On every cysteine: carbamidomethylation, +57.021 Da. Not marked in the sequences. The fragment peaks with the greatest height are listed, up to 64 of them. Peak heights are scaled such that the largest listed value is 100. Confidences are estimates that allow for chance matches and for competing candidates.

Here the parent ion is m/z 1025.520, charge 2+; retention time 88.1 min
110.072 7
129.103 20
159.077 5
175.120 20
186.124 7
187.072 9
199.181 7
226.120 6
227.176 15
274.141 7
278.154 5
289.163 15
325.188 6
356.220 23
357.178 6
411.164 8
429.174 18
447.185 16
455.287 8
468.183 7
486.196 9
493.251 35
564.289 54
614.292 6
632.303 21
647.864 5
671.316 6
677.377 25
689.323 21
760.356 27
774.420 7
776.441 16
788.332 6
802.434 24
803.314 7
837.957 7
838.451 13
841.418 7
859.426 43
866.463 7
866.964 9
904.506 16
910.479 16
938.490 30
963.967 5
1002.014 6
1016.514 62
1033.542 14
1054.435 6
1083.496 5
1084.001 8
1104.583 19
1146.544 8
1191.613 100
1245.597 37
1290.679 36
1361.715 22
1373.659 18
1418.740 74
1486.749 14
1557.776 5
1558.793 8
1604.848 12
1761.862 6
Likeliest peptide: SSGSGAGKGAVSAEQVIAGFNR - 0.99
Modified residues: none
Formula: C85H140N28O31
Theoretical neutral mass: 2049.0239 Da
Bonds covered: 17 of 21
Species: Homo sapiens
Neutral mass: 2049.025 Da
Residues whose order the peaks leave open: G3-S4, G7-K8, G19-F20
Ions assigned: 159.077: internal SA, 175.120: y(1), 186.124: internal GK, 289.163: y(2), 357.178: internal EQV, 429.174: b(6)-18, 447.185: b(6), 486.196: b(7)-18, 493.251: y(4), 564.289: y(5), 614.292: b(8)-18, 632.303: b(8), 671.316: b(9)-18, 677.377: y(6), 689.323: b(9), 760.356: b(10), 776.441: y(7), 802.434: y(16)^2, 837.957: y(17)^2, 841.418: b(11)-18, 859.426: b(11), 866.463: y(18)^2, 866.964: y(18)^2 isotope, 904.506: y(8), 938.490: y(20)^2, 1016.514: precursor-18^2, 1033.542: y(9), 1104.583: y(10), 1146.544: b(14), 1191.613: y(11), 1290.679: y(12), 1361.715: y(13), 1373.659: b(16), 1418.740: y(14), 1486.749: b(17), 1557.776: b(18), 1558.793: b(18) isotope, 1761.862: b(20)

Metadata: organism=Homo sapiens. The sample: strain: K562; material: cytoplasmic fraction; extract: total protein; method: nanoLC-MS/MS Q Exactive Plus, data-dependent. The enzyme used for digestion was trypsin. The experiment used HCD for fragmentation.